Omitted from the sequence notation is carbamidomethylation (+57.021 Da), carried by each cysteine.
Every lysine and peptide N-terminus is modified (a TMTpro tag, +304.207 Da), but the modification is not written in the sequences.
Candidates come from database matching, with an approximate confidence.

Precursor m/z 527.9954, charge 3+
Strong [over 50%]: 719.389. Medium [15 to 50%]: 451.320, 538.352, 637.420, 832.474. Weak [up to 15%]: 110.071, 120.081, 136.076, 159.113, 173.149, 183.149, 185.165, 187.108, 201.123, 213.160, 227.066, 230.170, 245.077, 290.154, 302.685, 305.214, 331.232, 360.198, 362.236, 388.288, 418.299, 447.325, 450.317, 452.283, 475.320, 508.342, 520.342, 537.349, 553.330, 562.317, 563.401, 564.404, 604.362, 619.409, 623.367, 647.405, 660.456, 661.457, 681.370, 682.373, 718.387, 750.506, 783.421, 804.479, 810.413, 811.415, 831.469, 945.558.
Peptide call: GIEDIIVSK
Estimated confidence: near certain
Formula: C59[13C]14H126N12[15N]4O21
Monoisotopic mass: 1580.9635 Da
Error: +0.6 ppm
Explained intensity: 79%
Protein: Crooked neck-like protein 1 (CRNKL1, Q9BZJ0)
Precursor neutral mass: 1580.964 Da
Residues the ladder does not order: none
Explained peaks: 159.113 int VS-CO; 185.165 int IV-CO; 187.108 int VS; 213.160 int IV; 227.066 int ED-H2O; 245.077 int ED; 305.214 whole tag; 362.236 b1; 447.325 a2; 451.320 y1; 475.320 b2; 520.342 y2-H2O; 538.352 y2; 604.362 b3; 619.409 y3-H2O; 637.420 y3; 719.389 b4; 750.506 y4; 804.479 a5; 832.474 b5; 945.558 b6

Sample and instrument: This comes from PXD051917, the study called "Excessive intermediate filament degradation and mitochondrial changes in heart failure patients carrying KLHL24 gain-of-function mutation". This sample is of Homo sapiens origin. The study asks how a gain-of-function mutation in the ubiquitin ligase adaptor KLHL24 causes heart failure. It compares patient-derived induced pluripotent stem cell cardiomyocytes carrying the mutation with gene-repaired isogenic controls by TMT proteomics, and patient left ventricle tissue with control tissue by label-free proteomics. Protein cleavage by trypsin. Instrument = Orbitrap Exploris 480; fragmentation = HCD.